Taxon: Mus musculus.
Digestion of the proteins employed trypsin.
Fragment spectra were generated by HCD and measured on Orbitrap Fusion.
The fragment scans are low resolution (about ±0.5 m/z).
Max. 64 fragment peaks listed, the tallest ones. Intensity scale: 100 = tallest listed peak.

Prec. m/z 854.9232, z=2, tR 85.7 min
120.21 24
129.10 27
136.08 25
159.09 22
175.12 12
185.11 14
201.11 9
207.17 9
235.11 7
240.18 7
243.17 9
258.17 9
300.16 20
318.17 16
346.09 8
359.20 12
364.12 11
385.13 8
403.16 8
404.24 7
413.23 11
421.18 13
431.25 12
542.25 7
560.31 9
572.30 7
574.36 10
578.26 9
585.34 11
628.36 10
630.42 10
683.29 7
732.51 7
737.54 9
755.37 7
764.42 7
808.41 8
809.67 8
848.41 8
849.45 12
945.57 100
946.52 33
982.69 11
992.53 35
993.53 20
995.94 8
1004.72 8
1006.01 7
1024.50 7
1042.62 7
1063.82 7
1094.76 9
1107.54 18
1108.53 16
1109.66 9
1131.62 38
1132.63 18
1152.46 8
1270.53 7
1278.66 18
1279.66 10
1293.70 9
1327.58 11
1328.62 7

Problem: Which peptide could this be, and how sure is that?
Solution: {"STELFWPSMASLPSR": "near certain, 99%"}

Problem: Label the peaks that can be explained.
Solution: 120.21 immonium F, 159.09 immonium W, 175.12 y1, 300.16 b3-18, 318.17 b3, 359.20 y3, 403.16 a4, 413.23 b4-18, 431.25 b4, 542.25 y5-17, 560.31 b5-18, 578.26 b5, 630.42 y6, 764.42 b6, 848.41 y8, 945.57 y9, 946.52 y9 13C, 1131.62 y10, 1132.63 y10 13C, 1278.66 y11, 1279.66 y11 13C

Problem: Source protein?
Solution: Angiomotin-like protein 1 (Amotl1, Q9D4H4), residues 894 to 908.